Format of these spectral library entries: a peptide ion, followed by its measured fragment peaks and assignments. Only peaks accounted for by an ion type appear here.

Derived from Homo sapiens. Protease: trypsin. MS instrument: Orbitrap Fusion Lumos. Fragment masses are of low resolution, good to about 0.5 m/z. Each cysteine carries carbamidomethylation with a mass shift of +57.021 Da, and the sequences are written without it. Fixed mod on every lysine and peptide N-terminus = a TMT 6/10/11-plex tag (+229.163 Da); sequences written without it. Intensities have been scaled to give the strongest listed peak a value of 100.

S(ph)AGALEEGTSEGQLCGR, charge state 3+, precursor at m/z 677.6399
690.57 = 100 y6
820.56 = 87 b14 2+
392.20 = 54 y3
505.30 = 50 y4
563.40 = 38 b9 2+
838.52 = 36 b6
709.54 = 35 b5
819.44 = 30 y7
967.63 = 27 b7
554.43 = 25 b9-H2O 2+
596.28 = 22 b4
523.87 = 19 y10-H2O 2+
232.11 = 17 y2
900.65 = 17 b15 2+
606.64 = 16 b10 2+
755.17 = 15 b13-H2O 2+
906.44 = 15 y8
763.82 = 14 b13 2+
811.57 = 12 b14-H2O 2+
512.95 = 12 b8 2+
393.17 = 11 y3 M+1
851.63 = 9 b15-H3PO4 2+
714.94 = 9 b13-H3PO4 2+
532.92 = 8 y10 2+
907.49 = 8 y8 M+1
1046.53 = 8 y10-H2O
506.30 = 6 y4 M+1
Match confidence: high

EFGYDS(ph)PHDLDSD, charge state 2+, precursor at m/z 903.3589
744.38 = 100 b11-H3PO4 2+
630.37 = 91 b9-H3PO4 2+
793.32 = 74 b11 2+
798.54 = 63 y7
910.47 = 62 b6-H3PO4
841.40 = 52 b5
687.07 = 45 b10-H3PO4 2+
735.94 = 40 b10 2+
679.29 = 33 b9 2+
894.27 = 33 precursor-H2O 2+
787.86 = 32 b12-H3PO4 2+
572.78 = 19 b8-H3PO4 2+
726.44 = 19 b4
965.32 = 15 y8
1144.47 = 10 b8-H3PO4
1007.57 = 10 b7-H3PO4
701.43 = 10 y6
563.97 = 10 y5
359.20 = 9 b1
506.38 = 8 b2
1242.63 = 7 b8
563.23 = 5 b3
947.45 = 5 y8-H2O
982.64 = 4 y9-H3PO4
Match confidence: high